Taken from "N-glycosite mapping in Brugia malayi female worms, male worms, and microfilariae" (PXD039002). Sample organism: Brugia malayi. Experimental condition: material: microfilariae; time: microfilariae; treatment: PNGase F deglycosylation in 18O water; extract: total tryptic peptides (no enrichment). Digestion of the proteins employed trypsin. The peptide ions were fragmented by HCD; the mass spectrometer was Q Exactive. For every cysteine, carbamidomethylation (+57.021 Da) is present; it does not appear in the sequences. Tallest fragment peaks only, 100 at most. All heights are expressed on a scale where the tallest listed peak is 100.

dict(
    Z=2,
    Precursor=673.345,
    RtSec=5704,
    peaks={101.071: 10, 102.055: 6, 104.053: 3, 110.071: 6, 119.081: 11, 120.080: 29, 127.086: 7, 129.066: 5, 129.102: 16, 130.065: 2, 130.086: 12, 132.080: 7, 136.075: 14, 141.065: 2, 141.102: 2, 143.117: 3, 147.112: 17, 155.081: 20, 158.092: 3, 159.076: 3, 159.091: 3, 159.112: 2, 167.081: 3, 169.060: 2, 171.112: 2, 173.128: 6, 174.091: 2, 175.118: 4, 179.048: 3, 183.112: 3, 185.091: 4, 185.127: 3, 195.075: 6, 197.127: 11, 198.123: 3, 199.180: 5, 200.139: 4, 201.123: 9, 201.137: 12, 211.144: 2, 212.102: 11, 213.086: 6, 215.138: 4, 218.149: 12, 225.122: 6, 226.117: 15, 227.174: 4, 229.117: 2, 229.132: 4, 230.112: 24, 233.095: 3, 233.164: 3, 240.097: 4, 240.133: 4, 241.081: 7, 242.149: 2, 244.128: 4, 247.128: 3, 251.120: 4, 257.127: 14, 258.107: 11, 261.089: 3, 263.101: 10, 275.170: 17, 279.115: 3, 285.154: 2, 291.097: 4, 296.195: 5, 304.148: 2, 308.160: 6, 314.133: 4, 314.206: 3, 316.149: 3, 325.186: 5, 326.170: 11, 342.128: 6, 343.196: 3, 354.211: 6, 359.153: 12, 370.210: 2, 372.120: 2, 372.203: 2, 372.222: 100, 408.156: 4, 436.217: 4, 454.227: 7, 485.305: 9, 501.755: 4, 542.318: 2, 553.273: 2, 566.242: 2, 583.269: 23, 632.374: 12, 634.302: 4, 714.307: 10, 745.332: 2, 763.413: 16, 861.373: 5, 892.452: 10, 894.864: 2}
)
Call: (-17.03)-QITQEMFIPGAK, 99%
Modified residues: cyclisation to pyroglutamate on the N-terminus; Formula: C61H96N14O18S; Share of listed intensity explained: 69%; Bonds covered: 10 of 11
Ions assigned: y1 = 147.112, y2 = 218.149, y3 = 275.170, y4 = 372.222, y5 = 485.305, y6 = 632.374, y7 = 763.413, y8 = 892.452, b2 = 225.122, b3 = 326.170, b4 = 454.227, b5 = 583.269, b6 = 714.307, b7 = 861.373, y1-18 = 129.102, y1-17 = 130.086, y2-18 = 200.139, y2-17 = 201.123, y4-18 = 354.211, y9-18^2 = 501.755, b3-18 = 308.160, b4-18 = 436.217, b5-17 = 566.242, a2 = 197.127, internal PG-28 = 127.086, internal GA = 129.066, internal PG = 155.081, internal IP = 211.144, internal TQ-18 = 212.102, internal IT = 215.138, internal PGA = 226.117, internal TQ = 230.112, internal EM-28 = 233.095, internal QE-18 = 240.097, internal MF-28 = 251.120, internal QE = 258.107, internal EM = 261.089, internal MF = 279.115, internal ITQ-18 = 325.186, internal ITQ = 343.196, internal TQE = 359.153, internal EMF = 408.156, immonium Q = 101.071, immonium E = 102.055, immonium M = 104.053, immonium F = 120.080